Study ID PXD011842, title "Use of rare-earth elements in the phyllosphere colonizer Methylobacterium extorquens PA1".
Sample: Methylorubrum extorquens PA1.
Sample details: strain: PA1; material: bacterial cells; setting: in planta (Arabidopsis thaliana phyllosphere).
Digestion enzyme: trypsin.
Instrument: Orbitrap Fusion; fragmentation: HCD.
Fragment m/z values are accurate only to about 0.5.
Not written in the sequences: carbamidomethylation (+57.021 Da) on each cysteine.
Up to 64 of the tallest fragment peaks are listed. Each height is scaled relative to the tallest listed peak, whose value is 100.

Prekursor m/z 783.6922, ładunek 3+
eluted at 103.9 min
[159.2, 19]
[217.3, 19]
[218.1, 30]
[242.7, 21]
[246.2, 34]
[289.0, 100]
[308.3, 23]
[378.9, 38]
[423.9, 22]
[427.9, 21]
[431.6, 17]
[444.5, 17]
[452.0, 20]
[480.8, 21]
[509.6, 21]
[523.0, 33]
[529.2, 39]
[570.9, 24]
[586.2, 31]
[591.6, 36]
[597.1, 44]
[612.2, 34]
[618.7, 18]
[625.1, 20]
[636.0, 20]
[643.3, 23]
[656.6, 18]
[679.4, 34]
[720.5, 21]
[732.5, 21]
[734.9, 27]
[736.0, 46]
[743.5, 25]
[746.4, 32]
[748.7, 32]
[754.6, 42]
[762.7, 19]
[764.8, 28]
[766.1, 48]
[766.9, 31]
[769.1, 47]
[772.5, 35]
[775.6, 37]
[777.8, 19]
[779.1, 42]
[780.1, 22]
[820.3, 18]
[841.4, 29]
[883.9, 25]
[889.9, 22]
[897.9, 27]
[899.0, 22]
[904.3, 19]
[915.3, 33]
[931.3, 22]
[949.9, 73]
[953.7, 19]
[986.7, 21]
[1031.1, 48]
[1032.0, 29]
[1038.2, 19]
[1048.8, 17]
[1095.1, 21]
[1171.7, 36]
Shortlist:
#1 CGAYTNIVDAIEEVMHQGDAR (prob. 0.99)
Mods: only the fixed ones
Molecular formula: C97H153N29O35S2
Theoretical neutral mass: 2348.0525 Da
Precursor error: +1.0 ppm
Explained intensity: 26%
Cleavages seen: 8 of 20
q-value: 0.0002
Order not fixed by the main ion series: T5-V8, D9-A10, E12-D19, A20-R21
Marked peaks: b2 218.1; y2 246.2; b3 289.0; b4 452.0; y10++ 586.2; y11++ 643.3; y13++ 736.0; prec-H2O+++ 777.8; y17++ 949.9; y18++ 1031.1; y20++ 1095.1; y10 1171.7